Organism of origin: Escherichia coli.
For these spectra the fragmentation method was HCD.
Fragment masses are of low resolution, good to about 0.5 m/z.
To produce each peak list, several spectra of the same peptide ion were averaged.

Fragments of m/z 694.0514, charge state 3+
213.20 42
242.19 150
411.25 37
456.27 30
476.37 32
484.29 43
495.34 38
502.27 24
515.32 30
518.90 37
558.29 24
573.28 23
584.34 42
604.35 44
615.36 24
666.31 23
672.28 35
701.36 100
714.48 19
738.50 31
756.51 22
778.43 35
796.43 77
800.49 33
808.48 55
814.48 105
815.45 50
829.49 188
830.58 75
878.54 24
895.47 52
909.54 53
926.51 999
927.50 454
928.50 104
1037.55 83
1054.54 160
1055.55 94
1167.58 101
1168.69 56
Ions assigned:
926.51	y8
927.50	y8 iso1
829.49	y7
1054.54	y9
242.19	b2
814.48	b8
1167.58	y10
701.36	b7
1055.55	y9 iso1
1037.55	y9-NH3
796.43	b8-H2O
830.58	y7 iso1
1168.69	y10 iso1
909.54	y8-NH3
895.47	b9-H2O
815.45	b8 iso1
604.35	y5
584.34	y10^2
518.90	y9-H2O^2
476.37	y4
515.32	b5
714.48	y6-H2O
Best hit: IQASDVSLVLQPPQQTSIR
Posterior probability: 0.99
PTMs: none
Monoisotopic mass: 2079.1324 Da
Intensity explained: 82%
Bond coverage: 10 of 18
From protein: Molybdenum import ATP-binding protein ModC (modC, P09833)
Residues: 275-293
Order not fixed by the main ion series: I1-Q2, A3-D5, V6-S7, P13-Q14, T16-R19